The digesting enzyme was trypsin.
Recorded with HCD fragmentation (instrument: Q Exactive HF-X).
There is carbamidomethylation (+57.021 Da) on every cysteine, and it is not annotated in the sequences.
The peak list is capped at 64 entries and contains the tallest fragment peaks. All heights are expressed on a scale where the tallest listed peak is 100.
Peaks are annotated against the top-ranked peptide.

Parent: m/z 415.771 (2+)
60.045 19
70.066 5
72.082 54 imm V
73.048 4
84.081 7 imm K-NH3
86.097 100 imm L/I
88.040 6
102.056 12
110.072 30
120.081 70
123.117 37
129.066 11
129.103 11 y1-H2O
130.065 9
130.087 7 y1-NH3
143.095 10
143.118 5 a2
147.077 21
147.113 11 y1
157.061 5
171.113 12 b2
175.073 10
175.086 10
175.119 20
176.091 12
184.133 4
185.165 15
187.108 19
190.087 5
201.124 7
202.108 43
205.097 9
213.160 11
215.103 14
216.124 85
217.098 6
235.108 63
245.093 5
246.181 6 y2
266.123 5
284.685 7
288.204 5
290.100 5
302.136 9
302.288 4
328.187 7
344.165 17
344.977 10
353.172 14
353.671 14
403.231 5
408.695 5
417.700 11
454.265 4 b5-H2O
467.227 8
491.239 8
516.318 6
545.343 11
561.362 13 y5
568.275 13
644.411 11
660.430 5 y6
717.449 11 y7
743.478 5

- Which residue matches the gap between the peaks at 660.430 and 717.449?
  The distance between the peaks is 57.019, which fits the residue mass of glycine (G), 57.021.

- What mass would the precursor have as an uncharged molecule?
  Applying (m/z − 1.00728) × 2 yields 829.527 Da.

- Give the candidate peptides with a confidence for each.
  1. LGVTTLVK | 0.99
Apparently also in the isolation window: SSDVLVVELRK, 3+, precursor 415.58. Ions: 175.073 is b2, 290.100 is b3, 545.343 is y4, 644.411 is y5, 743.478 is y6